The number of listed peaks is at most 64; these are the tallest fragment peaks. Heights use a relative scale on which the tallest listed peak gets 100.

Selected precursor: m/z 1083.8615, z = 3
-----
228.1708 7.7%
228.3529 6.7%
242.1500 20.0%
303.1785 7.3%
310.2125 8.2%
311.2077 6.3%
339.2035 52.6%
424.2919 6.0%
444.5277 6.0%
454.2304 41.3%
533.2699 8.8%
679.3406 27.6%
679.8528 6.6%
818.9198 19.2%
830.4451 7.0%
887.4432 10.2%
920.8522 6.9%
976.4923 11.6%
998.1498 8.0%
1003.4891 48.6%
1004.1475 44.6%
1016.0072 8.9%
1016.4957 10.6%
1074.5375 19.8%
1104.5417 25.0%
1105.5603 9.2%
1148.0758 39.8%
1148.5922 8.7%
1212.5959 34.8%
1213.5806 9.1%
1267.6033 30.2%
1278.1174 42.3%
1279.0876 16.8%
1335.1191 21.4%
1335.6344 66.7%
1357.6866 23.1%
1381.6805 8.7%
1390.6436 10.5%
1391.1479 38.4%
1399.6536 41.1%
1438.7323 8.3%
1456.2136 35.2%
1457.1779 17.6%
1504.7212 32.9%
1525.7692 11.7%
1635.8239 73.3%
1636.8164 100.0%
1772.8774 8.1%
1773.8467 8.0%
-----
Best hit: AGLPLQDMEFVQ[Deamidated]FHPTGIYGAGC[Carbamidomethyl]LITEGAR
Chance of being right: 60%
Neutral mass: 3248.563 Da
Fragment ions:
- y3, 303.1785
- y5, 533.2699
- y9, 976.4923
- y11, 1104.5417
- y12, 1267.6033
- y16, 1635.8239
- y17, 1772.8774
- y20(2+), 1074.5375
- y21(2+), 1148.0758
- y22(2+), 1212.5959
- y23(2+), 1278.1174
- y24(2+), 1335.6344
- y25(2+), 1399.6536
- y26(2+), 1456.2136
- y27(2+), 1504.7212
- y27(3+), 1003.4891
- b3, 242.1500
- b4, 339.2035
- y19-H2O(2+), 1016.0072
- y19-NH3(2+), 1016.4957
- y25-H2O(2+), 1390.6436
- y25-NH3(2+), 1391.1479
- a4, 311.2077
- int(PLQD), 454.2304
- y16 13C, 1636.8164

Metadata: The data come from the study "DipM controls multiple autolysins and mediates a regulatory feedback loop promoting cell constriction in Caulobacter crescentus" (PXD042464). The sample was prepared from Caulobacter vibrioides. Recorded for this sample: strain: NA1000 derivative; material: cells; extract: anti-FLAG co-immunoprecipitation after formaldehyde crosslinking. Protease: trypsin. The instrument was Q Exactive Plus, and the fragmentation method was HCD.